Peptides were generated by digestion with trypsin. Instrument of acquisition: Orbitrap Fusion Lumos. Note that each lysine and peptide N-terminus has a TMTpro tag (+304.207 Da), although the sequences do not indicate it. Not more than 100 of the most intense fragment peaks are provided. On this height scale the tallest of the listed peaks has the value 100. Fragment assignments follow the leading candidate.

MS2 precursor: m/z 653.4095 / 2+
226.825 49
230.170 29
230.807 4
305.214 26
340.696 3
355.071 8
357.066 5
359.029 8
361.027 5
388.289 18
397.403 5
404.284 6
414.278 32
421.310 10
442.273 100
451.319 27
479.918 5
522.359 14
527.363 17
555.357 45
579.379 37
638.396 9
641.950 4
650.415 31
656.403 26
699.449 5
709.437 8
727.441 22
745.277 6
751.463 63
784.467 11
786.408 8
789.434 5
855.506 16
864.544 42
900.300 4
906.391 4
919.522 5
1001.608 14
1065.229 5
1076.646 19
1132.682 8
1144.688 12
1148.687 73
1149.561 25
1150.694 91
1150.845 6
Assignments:
| m/z | ion |
|---|---|
| 451.32 | y1 |
| 522.36 | y2 |
| 579.38 | y3 |
| 650.42 | y4 |
| 751.46 | y5 |
| 864.54 | y6 |
| 442.27 | b1 |
| 555.36 | b2 |
| 656.40 | b3 |
| 727.44 | b4 |
| 784.47 | b5 |
| 855.51 | b6 |
| 638.40 | b3-18 |
| 709.44 | b4-18 |
| 414.28 | a1 |
| 527.36 | a2 |
| 699.45 | a4 |
| 305.21 | intact tag |
First choice: HITAGAK
Probability: 99%
Modifications: only the fixed ones | Molecular formula: C46[13C]14H102N12[15N]4O15 | Monoisotopic mass: 1304.8062 Da | Precursor mass error: -1.3 ppm | Explained intensity: 55% | Precursor neutral mass: 1304.804 Da | Order taken from the database: none